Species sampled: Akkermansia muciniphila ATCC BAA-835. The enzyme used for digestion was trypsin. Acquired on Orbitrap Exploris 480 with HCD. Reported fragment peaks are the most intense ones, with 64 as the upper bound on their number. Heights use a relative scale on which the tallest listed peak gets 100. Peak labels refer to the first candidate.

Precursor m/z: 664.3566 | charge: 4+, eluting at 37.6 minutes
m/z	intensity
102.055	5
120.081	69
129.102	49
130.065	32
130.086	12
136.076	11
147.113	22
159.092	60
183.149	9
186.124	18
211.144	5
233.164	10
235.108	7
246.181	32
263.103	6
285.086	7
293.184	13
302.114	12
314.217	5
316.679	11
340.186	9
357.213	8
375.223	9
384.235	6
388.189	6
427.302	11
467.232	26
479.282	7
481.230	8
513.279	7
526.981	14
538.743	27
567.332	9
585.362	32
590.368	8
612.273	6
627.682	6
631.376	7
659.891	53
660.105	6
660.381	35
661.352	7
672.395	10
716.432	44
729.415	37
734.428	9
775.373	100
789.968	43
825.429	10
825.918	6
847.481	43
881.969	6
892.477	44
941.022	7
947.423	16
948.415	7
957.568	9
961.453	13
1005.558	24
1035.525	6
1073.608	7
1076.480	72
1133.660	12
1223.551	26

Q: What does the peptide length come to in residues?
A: 23 residues in total.

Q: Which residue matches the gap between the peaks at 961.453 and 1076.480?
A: The gap comes to 115.027. The residue that fits is aspartate (D), residue mass 115.027.

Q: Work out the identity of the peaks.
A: 775.373 b7; 1076.480 b9; 120.081 F immonium; 159.092 W immonium; 659.891 y12²⁺; 129.102 y1-H2O; 716.432 y13²⁺; 892.477 y8; 847.481 y15²⁺; 789.968 y14²⁺; 729.415 y7; 246.181 y2; 585.362 y5; 538.743 b9²⁺; 1223.551 b10; 1005.558 y9; 147.113 y1; 186.124 int GK; 526.981 y14³⁺; 961.453 b8; 293.184 y5²⁺; 302.114 int DW; 1133.660 y10; 130.086 y1-NH3; 136.076 Y immonium; 427.302 int IGKK; 672.395 y6; 825.429 b14²⁺; 340.186 int PIE; 567.332 y10²⁺; 375.223 y3; 183.149 int PI-CO; 481.230 b8²⁺; 357.213 y3-H2O; 631.376 y11²⁺; 235.108 int FD-CO; 513.279 b5; 388.189 b7²⁺; 660.105 precursor-NH3⁴⁺; 263.103 int FD; 1035.525 b18²⁺; 881.969 b15²⁺; 384.235 b4; 612.273 b10²⁺; 314.217 int GKK; 102.055 E immonium; 211.144 int PI

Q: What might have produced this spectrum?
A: GGIREFDWDFIGKKIYGSPIEVK (very strong)